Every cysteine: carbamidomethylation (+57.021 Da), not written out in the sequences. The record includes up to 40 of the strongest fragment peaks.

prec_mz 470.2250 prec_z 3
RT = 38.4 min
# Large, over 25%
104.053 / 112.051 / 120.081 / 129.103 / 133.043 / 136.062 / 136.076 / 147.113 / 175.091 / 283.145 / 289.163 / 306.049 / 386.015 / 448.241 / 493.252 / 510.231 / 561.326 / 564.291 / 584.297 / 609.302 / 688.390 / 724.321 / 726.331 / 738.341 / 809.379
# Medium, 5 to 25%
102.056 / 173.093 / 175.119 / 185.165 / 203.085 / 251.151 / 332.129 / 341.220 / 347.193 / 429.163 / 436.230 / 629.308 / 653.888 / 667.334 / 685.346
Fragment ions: 175.12 y1+ +R, 289.16 y3+ +GG, 436.23 y4+ +F, 493.25 y5+ +G, 564.29 y6+ +A, 724.32 y7+ +C, 584.30 b5+, 685.35 b6+ +T, 667.33 b6-H2O+, 120.08 immonium F, 133.04 immonium C(cam)
Best hit: RPVCATCAGFGGR, probability 99%
PTMs: only the fixed ones; Elemental formula: C57H93N21O17S2; Calculated monoisotopic mass: 1407.6500 Da; Mass error: +2.3 ppm; Intensity explained: 30%; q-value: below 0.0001

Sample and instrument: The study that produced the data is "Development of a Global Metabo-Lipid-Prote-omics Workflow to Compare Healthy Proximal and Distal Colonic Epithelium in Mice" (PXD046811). Source species: Mus musculus. Recorded for this sample: genotype: wild type; health: healthy. Protease for the digest: trypsin. Instrument used: Q Exactive HF-X. Fragmentation used: HCD.